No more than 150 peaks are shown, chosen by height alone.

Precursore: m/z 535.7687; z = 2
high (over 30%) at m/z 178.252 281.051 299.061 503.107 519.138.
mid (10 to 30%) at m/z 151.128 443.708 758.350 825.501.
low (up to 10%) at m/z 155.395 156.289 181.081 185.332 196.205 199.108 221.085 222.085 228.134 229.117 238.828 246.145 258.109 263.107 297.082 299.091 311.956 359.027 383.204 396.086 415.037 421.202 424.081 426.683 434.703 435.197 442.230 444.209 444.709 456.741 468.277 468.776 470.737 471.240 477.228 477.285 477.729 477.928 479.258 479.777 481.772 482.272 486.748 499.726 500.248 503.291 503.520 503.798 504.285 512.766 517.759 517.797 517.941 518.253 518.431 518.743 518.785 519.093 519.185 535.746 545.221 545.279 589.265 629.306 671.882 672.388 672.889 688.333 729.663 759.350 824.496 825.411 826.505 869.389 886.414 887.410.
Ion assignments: 228.134 [y2-18], 229.117 [y2-17], 246.145 [y2], 383.204 [y3], 434.703 [y7-18^2+], 435.197 [y7-17^2+], 442.230 [b4], 443.708 [y7^2+], 444.209 [y7^2+ M+1], 444.709 [y7^2+ M+2], 477.228 [b8^2+], 477.729 [b8^2+ M+1], 482.272 [y4], 500.248 [y8^2+], 589.265 [b5], 629.306 [y5], 688.333 [b6], 758.350 [y6], 759.350 [y6 M+1], 869.389 [y7-17], 886.414 [y7], 887.410 [y7 M+1]
Interpretation: ALQEM[+15.9949]VHQV
Probability: 99%
Other contenders: nothing close
Modified residues: oxidation on M5
Chemical formula: C45H75N13O15S
Mass error: +0.2 ppm
Source protein: Enhancer of filamentation 1 (NEDD9, Q14511)
Order not fixed by the main ion series: none

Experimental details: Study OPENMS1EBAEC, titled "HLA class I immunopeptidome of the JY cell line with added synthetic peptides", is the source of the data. The sample material stems from Homo sapiens. Sample details: strain: JY cell line. Keep in mind that nobody digested this sample with a protease before measuring it. Note that fragmentation was by CID.